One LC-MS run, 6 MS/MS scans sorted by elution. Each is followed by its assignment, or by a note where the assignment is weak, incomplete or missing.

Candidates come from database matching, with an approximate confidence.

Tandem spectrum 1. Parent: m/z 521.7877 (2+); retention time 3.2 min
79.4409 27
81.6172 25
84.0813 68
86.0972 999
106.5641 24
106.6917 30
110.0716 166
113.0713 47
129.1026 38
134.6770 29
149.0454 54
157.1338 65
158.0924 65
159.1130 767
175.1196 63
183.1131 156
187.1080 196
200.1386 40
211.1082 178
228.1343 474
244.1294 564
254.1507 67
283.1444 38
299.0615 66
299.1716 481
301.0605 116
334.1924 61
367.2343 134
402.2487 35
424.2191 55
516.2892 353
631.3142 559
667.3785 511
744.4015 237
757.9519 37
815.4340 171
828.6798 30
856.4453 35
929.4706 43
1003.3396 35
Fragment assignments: 175.1196 -> y1 +R; 402.2487 -> y3 +QV; 516.2892 -> y4 +N; 631.3142 -> y5 +N(deam); 744.4015 -> y6 +L; 815.4340 -> y7 +A; 929.4706 -> y8 +N; 228.1343 -> b2 +IN; 299.1716 -> b3 +A; 158.0924 -> y1-NH3; 211.1082 -> b2-NH3; 200.1386 -> a2; 86.0972 -> immonium L/I
Best match: INALN(deam)NQVR, confident, 98%

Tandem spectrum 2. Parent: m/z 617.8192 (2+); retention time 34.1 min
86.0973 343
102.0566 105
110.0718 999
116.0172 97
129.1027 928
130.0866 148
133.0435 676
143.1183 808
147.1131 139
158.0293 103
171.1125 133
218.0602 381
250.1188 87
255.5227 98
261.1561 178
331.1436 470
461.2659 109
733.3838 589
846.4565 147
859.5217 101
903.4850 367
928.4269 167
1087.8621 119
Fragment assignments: 147.1131 -> y1 +K; 261.1561 -> y2 +N; 461.2659 -> y4 +SL; 733.3838 -> y7 +GTN; 846.4565 -> y8 +L; 903.4850 -> y9 +G; 171.1125 -> b2 +AV; 331.1436 -> b3 +C(cam); 129.1027 -> y1-H2O; 130.0866 -> y1-NH3; 143.1183 -> a2; 218.0602 -> C(cam)G internal; 86.0973 -> immonium L/I; 133.0435 -> immonium C(cam)
Best match: AVC(cam)GLGTNSLNK via the M+1 peak, confident, 99%

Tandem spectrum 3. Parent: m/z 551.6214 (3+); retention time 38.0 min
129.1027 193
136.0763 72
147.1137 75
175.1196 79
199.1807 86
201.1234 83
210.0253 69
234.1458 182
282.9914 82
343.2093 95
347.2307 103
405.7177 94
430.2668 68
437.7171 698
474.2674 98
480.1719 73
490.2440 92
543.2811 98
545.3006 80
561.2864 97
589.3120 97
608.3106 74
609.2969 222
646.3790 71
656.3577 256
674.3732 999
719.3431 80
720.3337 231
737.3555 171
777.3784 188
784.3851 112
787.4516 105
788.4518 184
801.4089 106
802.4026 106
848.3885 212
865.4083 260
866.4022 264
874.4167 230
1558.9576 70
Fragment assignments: 147.1137 -> y1 +K; 234.1458 -> y2 +S; 347.2307 -> y3 +L; 609.2969 -> y5 +N(deam)M(ox); 737.3555 -> y6 +Q; 866.4022 -> y7 +E; 490.2440 -> y8++ +I; 561.2864 -> b5; 674.3732 -> b6 +L; 787.4516 -> b7 +I; 129.1027 -> y1-H2O; 430.2668 -> y4-CH4SO; 719.3431 -> y6-H2O; 720.3337 -> y6-NH3; 802.4026 -> y7-CH4SO; 848.3885 -> y7-H2O; 543.2811 -> b5-H2O; 656.3577 -> b6-H2O; 646.3790 -> a6; 201.1234 -> LS internal
Best match: KTETTLIEQN(deam)M(ox)LSK, fairly confident, 85%; KTETTLIEQ(deam)NM(ox)LSK, doubtful, 10%

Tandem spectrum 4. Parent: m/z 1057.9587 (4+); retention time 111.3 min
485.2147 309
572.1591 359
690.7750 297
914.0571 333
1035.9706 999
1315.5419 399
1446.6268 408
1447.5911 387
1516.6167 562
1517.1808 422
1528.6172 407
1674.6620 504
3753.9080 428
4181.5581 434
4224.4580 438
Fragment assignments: 1516.6167 -> y14; 1315.5419 -> b12; 1674.6620 -> b15 +MNN; 1446.6268 -> b26-H2O++; 485.2147 -> PMQQ internal
Best match: IDGDDRDDLNDAMNNPMQQPVQQTPTNNM(ox)GNTHANDSK via the M+1 peak, doubtful, 20%; IDGDDRDDLNDAMNNPM(ox)QQPVQQTPTNNMGNTHANDSK via the M+1 peak, doubtful, 15%

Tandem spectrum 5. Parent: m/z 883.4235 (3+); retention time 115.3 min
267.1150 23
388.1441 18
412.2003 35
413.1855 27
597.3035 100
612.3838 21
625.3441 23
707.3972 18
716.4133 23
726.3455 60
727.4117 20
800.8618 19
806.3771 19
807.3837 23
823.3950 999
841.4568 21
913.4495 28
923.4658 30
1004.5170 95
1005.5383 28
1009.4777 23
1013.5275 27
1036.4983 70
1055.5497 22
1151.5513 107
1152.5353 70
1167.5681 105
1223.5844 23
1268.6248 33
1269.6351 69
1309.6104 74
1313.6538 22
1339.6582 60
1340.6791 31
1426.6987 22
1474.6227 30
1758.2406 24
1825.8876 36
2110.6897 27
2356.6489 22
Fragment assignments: 597.3035 -> y5; 726.3455 -> y6 +E; 823.3950 -> y7 +P; 412.2003 -> y7++; 1036.4983 -> y9 +NV; 1151.5513 -> y10 +D; 1309.6104 -> y12 +SA; 612.3838 -> b5; 727.4117 -> b6 +N(deam); 841.4568 -> b7 +N; 1004.5170 -> b8 +Y; 1167.5681 -> b9 +Y; 1268.6248 -> b10 +T; 1339.6582 -> b11 +A; 1426.6987 -> b12 +S; 1825.8876 -> b16; 913.4495 -> b16++; 806.3771 -> y7-NH3; 388.1441 -> SADN internal
Best match: IQTIRN(deam)NYYTASADNVPEGTTYR, fairly confident, 90%; IQTIRNN(deam)YYTASADNVPEGTTYR, doubtful, 5%

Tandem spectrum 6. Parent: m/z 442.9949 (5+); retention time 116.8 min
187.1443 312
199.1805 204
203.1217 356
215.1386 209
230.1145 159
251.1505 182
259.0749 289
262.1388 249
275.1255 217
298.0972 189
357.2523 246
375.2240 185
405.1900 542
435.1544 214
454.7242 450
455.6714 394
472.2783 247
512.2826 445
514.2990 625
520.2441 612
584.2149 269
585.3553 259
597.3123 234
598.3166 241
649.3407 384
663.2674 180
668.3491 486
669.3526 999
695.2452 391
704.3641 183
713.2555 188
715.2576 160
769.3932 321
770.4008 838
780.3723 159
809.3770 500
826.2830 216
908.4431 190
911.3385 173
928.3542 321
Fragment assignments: 262.1388 -> y2 +DK; 375.2240 -> y3 +L; 512.2826 -> y4 +H; 649.3407 -> y5 +H; 809.3770 -> y6 +C(cam); 405.1900 -> y6++; 908.4431 -> y7 +V; 454.7242 -> y7++; 520.2441 -> y8++ +M; 928.3542 -> b8; 455.6714 -> b8-H2O++; 435.1544 -> C(cam)HH internal
Best match: NTEAEHMDMLMVC(cam)HHLDK, fairly confident, 90%

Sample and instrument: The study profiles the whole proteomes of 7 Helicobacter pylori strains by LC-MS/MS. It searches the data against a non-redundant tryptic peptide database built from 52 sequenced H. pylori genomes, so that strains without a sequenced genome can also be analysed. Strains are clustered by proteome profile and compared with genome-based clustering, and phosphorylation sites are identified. Experimental condition: organism: Helicobacter pylori. Digestion: trypsin.